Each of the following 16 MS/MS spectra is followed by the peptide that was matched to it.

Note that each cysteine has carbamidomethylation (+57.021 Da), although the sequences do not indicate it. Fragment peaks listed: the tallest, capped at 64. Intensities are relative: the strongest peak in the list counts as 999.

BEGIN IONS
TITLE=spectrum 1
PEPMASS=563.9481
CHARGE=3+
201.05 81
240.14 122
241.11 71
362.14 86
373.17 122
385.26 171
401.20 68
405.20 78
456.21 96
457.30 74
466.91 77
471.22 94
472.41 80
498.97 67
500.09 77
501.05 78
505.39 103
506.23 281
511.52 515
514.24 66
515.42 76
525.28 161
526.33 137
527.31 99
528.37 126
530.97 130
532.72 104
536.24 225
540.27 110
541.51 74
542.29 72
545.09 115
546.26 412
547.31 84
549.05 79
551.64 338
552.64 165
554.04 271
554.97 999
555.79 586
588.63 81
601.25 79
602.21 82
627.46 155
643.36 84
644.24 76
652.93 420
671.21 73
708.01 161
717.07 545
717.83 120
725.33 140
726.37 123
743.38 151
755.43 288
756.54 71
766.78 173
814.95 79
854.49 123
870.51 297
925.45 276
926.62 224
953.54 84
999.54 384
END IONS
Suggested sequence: ASVQEDKPTDITTER (99%)
Annotated peaks: 240.14 = b3-H2O | 405.20 = y3 | 466.91 = y8²⁺ | 506.23 = y4 | 511.52 = y13³⁺ | 515.42 = b5 | 530.97 = y9²⁺ | 536.24 = b10²⁺ | 588.63 = y10²⁺ | 601.25 = y5-H2O | 643.36 = b12²⁺ | 652.93 = y11²⁺ | 717.07 = y12²⁺ | 766.78 = y13²⁺

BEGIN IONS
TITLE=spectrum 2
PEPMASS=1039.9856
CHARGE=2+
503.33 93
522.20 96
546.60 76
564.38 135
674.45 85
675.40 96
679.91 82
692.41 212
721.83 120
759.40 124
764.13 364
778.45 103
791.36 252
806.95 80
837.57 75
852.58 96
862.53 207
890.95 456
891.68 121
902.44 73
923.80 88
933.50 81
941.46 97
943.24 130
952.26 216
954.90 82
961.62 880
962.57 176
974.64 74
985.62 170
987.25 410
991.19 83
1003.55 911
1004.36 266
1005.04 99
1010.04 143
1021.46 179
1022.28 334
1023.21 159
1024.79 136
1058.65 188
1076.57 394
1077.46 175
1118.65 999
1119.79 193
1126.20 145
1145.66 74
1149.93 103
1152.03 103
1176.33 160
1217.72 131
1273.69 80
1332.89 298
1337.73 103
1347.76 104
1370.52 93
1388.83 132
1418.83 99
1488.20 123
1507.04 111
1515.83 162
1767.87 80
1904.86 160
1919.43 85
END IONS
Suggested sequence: VVIDM[Oxidation]SSNVDPDVQTNSSR (99%)
Annotated peaks: 564.38 = y5 | 674.45 = y6-H2O | 675.40 = y6-NH3 | 692.41 = y6 | 791.36 = y7 | 862.53 = b8 | 961.62 = b9 | 962.57 = b9 iso1 | 985.62 = y9-H2O | 1003.55 = y9 | 1004.36 = y9 iso1 | 1058.65 = b10-H2O | 1076.57 = b10 | 1077.46 = b10 iso1 | 1118.65 = y10 | 1119.79 = y10 iso1 | 1145.66 = a11 | 1217.72 = y11 | 1418.83 = y13 | 1515.83 = b14 | 1767.87 = y16 | 1904.86 = b18

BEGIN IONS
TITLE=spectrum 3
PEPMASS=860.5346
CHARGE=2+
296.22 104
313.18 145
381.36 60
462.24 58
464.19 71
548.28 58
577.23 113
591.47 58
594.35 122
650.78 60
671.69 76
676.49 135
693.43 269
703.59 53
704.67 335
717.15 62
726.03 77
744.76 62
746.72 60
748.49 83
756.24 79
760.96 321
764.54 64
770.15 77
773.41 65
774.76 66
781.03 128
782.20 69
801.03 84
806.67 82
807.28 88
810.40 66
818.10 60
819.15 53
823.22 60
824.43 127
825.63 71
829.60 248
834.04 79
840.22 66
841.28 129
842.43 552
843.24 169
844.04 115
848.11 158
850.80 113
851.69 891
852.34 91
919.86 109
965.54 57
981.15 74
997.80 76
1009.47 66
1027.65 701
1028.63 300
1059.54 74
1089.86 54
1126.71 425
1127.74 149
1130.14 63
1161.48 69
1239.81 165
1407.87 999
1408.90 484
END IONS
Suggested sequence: QALPALVPLLLETLTK (99%)
Annotated peaks: 296.22 = b3-NH3 | 313.18 = b3 | 462.24 = y4 | 464.19 = b5-NH3 | 577.23 = b6-NH3 | 591.47 = y5 | 594.35 = b6 | 676.49 = b7-NH3 | 693.43 = b7 | 704.67 = y13²⁺ | 760.96 = y14²⁺ | 773.41 = b8-NH3 | 851.69 = p-H2O²⁺ | 852.34 = p-NH3²⁺ | 1027.65 = y9 | 1028.63 = y9 iso1 | 1126.71 = y10 | 1127.74 = y10 iso1 | 1239.81 = y11 | 1407.87 = y13 | 1408.90 = y13 iso1

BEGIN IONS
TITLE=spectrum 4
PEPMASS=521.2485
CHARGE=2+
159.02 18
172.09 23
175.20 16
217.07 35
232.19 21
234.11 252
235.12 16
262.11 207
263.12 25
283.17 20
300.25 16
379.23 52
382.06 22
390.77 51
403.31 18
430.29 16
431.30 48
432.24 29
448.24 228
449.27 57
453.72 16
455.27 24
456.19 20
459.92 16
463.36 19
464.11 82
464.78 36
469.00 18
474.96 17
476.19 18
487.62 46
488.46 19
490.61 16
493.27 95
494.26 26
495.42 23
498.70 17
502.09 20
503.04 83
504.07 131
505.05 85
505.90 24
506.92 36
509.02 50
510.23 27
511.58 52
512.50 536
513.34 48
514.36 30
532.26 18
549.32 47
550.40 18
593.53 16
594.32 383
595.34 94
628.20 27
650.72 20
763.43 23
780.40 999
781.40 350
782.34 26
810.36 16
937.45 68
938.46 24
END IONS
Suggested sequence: NFWTNFGR (99%)
Annotated peaks: 232.19 = y2 | 234.11 = a2 | 262.11 = b2 | 379.23 = y3 | 390.77 = y6²⁺ | 431.30 = b3-NH3 | 448.24 = b3 | 449.27 = b3 iso1 | 464.11 = y7²⁺ | 493.27 = y4 | 494.26 = y4 iso1 | 512.50 = p-H2O²⁺ | 549.32 = b4 | 550.40 = b4 iso1 | 594.32 = y5 | 595.34 = y5 iso1 | 763.43 = y6-NH3 | 780.40 = y6 | 781.40 = y6 iso1 | 810.36 = b6

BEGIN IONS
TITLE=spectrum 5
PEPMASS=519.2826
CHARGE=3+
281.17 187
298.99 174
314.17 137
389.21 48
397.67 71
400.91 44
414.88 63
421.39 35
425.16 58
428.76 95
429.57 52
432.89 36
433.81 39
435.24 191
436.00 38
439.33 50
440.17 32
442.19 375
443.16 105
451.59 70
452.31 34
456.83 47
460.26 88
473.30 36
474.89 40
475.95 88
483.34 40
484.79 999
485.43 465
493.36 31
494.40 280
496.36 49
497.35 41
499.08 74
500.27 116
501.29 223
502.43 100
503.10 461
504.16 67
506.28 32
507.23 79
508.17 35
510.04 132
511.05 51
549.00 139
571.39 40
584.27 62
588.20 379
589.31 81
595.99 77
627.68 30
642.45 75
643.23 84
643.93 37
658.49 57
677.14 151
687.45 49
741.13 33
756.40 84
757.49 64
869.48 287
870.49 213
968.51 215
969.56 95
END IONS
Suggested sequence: ITGEILEIVAGANAQG (90%)
Annotated peaks: 389.21 = y4 | 435.24 = b8²⁺ | 442.19 = y5-H2O | 443.16 = y5-H2O iso1 | 460.26 = y5 | 475.95 = b9-H2O²⁺ | 484.79 = b9²⁺ | 500.27 = y6-NH3 | 549.00 = b11²⁺ | 588.20 = y7 | 589.31 = y7 iso1 | 677.14 = b14²⁺ | 687.45 = y8 | 756.40 = b7 | 869.48 = b8 | 968.51 = b9 | 969.56 = b9 iso1

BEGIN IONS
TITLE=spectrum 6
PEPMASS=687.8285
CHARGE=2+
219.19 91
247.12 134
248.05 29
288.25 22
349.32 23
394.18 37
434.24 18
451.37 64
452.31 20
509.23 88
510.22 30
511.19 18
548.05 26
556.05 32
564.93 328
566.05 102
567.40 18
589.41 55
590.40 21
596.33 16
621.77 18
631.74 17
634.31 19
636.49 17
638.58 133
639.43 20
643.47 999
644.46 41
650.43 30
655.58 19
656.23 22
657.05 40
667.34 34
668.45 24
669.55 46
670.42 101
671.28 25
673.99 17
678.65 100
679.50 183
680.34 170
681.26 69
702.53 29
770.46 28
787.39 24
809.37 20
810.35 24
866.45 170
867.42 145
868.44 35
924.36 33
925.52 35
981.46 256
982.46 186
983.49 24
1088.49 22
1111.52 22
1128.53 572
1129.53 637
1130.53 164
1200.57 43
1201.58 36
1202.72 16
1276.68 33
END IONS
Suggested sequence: VFFDWNDYLR (99%)
Annotated peaks: 219.19 = a2 | 247.12 = b2 | 288.25 = y2 | 394.18 = b3 | 451.37 = y3 | 452.31 = y3 iso1 | 509.23 = b4 | 510.22 = b4 iso1 | 564.93 = y8²⁺ | 638.58 = y9²⁺ | 667.34 = a5 | 678.65 = p-H2O²⁺ | 680.34 = y5 | 681.26 = y5 iso1 | 809.37 = b6 | 866.45 = y6 | 924.36 = b7 | 981.46 = y7 | 982.46 = y7 iso1 | 1111.52 = y8-NH3 | 1128.53 = y8 | 1200.57 = b9 | 1201.58 = b9 iso1

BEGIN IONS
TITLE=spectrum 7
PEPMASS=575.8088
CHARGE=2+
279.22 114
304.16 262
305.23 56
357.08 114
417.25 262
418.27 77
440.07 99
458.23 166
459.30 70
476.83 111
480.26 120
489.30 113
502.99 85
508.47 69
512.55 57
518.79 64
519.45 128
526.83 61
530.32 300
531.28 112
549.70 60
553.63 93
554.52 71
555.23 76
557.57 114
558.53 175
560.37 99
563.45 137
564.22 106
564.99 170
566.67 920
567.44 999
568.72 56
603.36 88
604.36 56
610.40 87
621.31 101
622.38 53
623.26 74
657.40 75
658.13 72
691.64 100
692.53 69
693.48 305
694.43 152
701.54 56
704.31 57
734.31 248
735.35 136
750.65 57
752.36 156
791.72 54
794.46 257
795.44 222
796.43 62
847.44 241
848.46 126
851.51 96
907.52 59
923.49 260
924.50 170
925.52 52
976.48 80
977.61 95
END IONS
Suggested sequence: GGIETYLIER (99%)
Annotated peaks: 304.16 = y2 | 357.08 = b4 | 417.25 = y3 | 418.27 = y3 iso1 | 458.23 = b5 | 459.30 = b5 iso1 | 518.79 = y8²⁺ | 530.32 = y4 | 531.28 = y4 iso1 | 566.67 = p-H2O²⁺ | 603.36 = b6-H2O | 621.31 = b6 | 622.38 = b6 iso1 | 693.48 = y5 | 694.43 = y5 iso1 | 734.31 = b7 | 735.35 = b7 iso1 | 794.46 = y6 | 847.44 = b8 | 848.46 = b8 iso1 | 923.49 = y7 | 924.50 = y7 iso1 | 976.48 = b9

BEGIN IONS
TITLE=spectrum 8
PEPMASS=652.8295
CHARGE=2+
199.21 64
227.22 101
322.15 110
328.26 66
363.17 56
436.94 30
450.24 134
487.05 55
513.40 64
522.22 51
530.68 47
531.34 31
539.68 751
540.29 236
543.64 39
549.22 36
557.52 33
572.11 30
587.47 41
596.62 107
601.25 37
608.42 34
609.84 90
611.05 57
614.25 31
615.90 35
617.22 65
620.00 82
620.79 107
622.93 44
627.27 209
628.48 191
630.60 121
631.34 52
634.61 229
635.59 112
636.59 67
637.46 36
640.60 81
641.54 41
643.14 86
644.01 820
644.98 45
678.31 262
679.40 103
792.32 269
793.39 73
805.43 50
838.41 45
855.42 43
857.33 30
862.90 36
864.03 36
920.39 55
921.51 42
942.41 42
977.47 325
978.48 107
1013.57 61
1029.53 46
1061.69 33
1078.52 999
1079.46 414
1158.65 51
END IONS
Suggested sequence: LITGQNPMSSEK (99%)
Annotated peaks: 199.21 = a2 | 227.22 = b2 | 328.26 = b3 | 363.17 = y3 | 450.24 = y4 | 513.40 = b5 | 539.68 = y10²⁺ | 596.62 = y11²⁺ | 627.27 = b6 | 644.01 = p-H2O²⁺ | 678.31 = y6 | 679.40 = y6 iso1 | 792.32 = y7 | 793.39 = y7 iso1 | 838.41 = b8-NH3 | 855.42 = b8 | 920.39 = y8 | 942.41 = b9 | 977.47 = y9 | 978.48 = y9 iso1 | 1029.53 = b10 | 1078.52 = y10 | 1079.46 = y10 iso1 | 1158.65 = b11

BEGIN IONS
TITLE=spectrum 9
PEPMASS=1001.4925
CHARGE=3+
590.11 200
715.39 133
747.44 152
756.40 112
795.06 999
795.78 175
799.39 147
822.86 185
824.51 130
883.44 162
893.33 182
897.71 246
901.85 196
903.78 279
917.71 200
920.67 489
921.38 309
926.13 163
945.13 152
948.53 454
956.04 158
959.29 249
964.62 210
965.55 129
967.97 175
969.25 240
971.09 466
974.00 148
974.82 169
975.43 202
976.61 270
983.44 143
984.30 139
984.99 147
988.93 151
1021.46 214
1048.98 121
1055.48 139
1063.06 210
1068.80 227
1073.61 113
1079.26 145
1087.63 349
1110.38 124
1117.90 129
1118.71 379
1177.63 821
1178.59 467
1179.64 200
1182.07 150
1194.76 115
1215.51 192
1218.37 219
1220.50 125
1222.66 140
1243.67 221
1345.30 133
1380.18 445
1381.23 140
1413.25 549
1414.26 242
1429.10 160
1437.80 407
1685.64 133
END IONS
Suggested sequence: KDPQVTVVNLDEGNEYQTEKPDQEVK (90%)
Annotated peaks: 715.39 = y6 | 897.71 = y15²⁺ | 901.85 = b16²⁺ | 920.67 = y24³⁺ | 1055.48 = y9-H2O | 1068.80 = y18²⁺ | 1073.61 = y9 | 1117.90 = y19²⁺ | 1218.37 = y21²⁺ | 1380.18 = y24²⁺ | 1437.80 = y25²⁺

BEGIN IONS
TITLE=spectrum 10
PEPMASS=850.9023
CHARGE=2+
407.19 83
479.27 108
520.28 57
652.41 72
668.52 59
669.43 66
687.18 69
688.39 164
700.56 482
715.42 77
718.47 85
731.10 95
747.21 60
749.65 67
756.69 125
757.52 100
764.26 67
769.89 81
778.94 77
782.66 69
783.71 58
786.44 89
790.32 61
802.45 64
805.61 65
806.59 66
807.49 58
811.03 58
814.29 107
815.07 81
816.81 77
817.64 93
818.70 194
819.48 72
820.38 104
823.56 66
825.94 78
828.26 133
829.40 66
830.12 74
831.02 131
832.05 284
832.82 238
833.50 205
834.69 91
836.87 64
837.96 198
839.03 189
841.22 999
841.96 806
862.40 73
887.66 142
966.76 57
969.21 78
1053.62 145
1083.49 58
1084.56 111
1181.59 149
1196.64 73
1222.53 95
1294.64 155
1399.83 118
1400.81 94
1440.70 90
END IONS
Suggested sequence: NEYIQSCDIVAFNK (99%)
Annotated peaks: 407.19 = b3 | 479.27 = y4 | 520.28 = b4 | 806.59 = y7 | 841.96 = p-H2O²⁺ | 1053.62 = y9 | 1181.59 = y10 | 1222.53 = b10 | 1294.64 = y11 | 1440.70 = b12 or y12-NH3

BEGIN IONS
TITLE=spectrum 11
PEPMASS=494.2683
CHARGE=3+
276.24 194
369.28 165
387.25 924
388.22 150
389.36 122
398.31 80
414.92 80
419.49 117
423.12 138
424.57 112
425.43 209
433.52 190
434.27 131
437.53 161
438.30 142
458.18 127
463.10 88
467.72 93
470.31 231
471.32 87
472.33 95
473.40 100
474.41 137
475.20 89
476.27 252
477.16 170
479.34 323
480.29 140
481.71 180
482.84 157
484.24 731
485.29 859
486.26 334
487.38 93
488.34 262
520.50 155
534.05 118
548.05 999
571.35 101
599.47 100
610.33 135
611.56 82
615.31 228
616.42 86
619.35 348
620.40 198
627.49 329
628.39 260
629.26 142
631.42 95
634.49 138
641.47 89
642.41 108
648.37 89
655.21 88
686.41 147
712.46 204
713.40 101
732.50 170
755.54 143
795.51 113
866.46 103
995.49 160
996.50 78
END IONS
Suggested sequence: NIVHALFAEVPDR (99%)
Annotated peaks: 387.25 = y3 | 388.22 = y3 iso1 | 398.31 = b7²⁺ | 548.05 = b10²⁺ | 615.31 = y5 | 616.42 = y5 iso1 | 627.49 = y11²⁺ | 648.37 = b6 | 686.41 = y6 | 795.51 = b7 | 866.46 = b8 | 995.49 = b9 | 996.50 = b9 iso1

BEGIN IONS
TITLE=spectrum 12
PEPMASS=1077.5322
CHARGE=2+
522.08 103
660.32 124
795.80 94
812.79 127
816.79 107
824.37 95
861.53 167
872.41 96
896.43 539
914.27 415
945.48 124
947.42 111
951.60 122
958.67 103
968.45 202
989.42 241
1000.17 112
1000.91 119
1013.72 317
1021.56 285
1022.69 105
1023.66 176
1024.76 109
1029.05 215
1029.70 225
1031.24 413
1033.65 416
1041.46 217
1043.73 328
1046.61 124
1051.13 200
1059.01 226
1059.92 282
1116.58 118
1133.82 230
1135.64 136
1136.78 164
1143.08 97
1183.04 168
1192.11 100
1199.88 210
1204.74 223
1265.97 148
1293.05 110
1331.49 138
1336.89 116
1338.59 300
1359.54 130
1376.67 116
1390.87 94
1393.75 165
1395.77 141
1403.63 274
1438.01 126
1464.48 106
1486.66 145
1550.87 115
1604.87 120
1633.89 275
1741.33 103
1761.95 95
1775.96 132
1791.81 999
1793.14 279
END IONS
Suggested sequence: GAPHPASVVMADAWNKPYSR (99%)
Annotated peaks: 522.08 = y4 | 896.43 = y16²⁺ | 947.42 = b10 | 1013.72 = y18²⁺ | 1021.56 = y8 | 1022.69 = y8 iso1 | 1136.78 = y9 | 1204.74 = b13 | 1338.59 = y11 | 1390.87 = b14 | 1486.66 = b15-H2O | 1791.81 = y16

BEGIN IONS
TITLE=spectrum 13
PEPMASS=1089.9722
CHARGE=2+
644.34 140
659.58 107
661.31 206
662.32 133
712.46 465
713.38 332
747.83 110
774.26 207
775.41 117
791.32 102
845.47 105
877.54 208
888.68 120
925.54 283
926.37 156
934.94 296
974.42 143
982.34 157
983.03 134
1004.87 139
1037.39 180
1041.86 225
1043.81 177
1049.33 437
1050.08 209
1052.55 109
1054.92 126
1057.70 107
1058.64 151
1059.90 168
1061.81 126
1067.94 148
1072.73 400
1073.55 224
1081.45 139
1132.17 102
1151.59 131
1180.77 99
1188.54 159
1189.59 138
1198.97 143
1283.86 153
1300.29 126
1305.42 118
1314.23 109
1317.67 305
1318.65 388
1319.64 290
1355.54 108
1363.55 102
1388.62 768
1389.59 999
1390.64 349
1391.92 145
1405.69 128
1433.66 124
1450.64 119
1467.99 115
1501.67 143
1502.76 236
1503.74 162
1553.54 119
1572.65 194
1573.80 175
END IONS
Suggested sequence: QSFDEAIAEM[Oxidation]DTIGEESYK (99%)
Annotated peaks: 659.58 = y11²⁺ | 661.31 = b6-NH3 | 712.46 = y6 | 791.32 = b7 | 845.47 = b8-NH3 | 974.42 = b9-NH3 | 1188.54 = y10 | 1189.59 = y10 iso1 | 1317.67 = y11 | 1388.62 = y12 | 1450.64 = b13-NH3 | 1501.67 = y13 | 1572.65 = y14 | 1573.80 = y14 iso1

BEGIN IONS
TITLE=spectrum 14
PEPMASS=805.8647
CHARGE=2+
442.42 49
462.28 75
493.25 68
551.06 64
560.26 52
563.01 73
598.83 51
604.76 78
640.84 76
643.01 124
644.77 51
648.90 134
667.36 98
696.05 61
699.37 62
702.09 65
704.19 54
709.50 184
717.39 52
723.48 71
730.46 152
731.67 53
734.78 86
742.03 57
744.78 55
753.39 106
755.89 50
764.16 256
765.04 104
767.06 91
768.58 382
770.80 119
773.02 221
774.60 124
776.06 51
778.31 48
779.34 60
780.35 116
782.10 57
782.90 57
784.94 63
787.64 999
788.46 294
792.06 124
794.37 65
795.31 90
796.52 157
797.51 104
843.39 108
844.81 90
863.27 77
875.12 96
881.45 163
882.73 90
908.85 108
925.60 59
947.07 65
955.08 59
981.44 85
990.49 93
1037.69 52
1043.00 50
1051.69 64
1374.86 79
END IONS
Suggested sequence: EADDEGLITSSQM[Oxidation]AK (90%)
Annotated peaks: 493.25 = y4 | 560.26 = b5 | 667.36 = y6 | 730.46 = b7 | 768.58 = y7 | 843.39 = b8 | 881.45 = y8 | 1051.69 = y10

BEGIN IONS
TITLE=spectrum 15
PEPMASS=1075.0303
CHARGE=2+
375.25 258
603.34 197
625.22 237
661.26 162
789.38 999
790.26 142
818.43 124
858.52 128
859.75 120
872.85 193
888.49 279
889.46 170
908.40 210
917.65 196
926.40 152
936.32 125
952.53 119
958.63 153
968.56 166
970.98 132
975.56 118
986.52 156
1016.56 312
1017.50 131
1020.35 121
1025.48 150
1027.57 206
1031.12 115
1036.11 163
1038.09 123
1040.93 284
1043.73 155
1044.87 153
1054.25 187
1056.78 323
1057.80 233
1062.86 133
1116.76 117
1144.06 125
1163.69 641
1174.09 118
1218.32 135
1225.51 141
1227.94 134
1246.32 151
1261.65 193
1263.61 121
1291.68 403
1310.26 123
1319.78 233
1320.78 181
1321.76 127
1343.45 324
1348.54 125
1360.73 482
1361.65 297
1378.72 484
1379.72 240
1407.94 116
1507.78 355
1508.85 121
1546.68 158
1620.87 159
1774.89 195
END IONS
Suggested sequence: AQNTNLESQFQVGEEVTVR (99%)
Annotated peaks: 375.25 = y3 | 603.34 = y5 | 625.22 = b6-NH3 | 789.38 = y7 | 790.26 = y7 iso1 | 858.52 = b8 | 888.49 = y8 | 889.46 = y8 iso1 | 968.56 = b9-H2O | 975.56 = y17²⁺ | 986.52 = b9 | 1016.56 = y9 | 1017.50 = y9 iso1 | 1163.69 = y10 | 1261.65 = b11 | 1291.68 = y11 | 1360.73 = b12 | 1378.72 = y12 | 1379.72 = y12 iso1 | 1507.78 = y13 | 1508.85 = y13 iso1 | 1546.68 = b14 | 1620.87 = y14 | 1774.89 = b16

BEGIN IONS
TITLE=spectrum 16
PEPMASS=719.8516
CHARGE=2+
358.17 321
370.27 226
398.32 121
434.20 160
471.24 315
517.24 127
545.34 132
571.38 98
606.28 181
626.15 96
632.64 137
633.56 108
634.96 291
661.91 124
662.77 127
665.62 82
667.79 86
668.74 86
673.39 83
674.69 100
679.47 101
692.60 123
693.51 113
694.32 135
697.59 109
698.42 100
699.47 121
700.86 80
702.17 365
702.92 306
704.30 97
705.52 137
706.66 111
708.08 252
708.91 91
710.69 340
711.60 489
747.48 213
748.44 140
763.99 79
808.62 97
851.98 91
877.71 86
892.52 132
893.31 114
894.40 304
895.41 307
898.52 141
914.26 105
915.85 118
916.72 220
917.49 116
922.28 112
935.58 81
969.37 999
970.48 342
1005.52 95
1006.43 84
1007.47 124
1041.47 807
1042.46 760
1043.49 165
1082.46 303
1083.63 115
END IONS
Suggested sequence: GIGGIFFDDLNDR (99%)
Annotated peaks: 370.27 = a5 | 398.32 = b5 | 517.24 = y4 | 545.34 = b6 | 634.96 = y11²⁺ | 692.60 = b7 | 710.69 = p-H2O²⁺ | 747.48 = y6 | 894.40 = y7 | 1041.47 = y8

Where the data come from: Biological source: Ceratopteris richardii. Digested with trypsin. Run on Orbitrap Fusion. Low-resolution MS/MS; allow 0.5 m/z on fragment masses.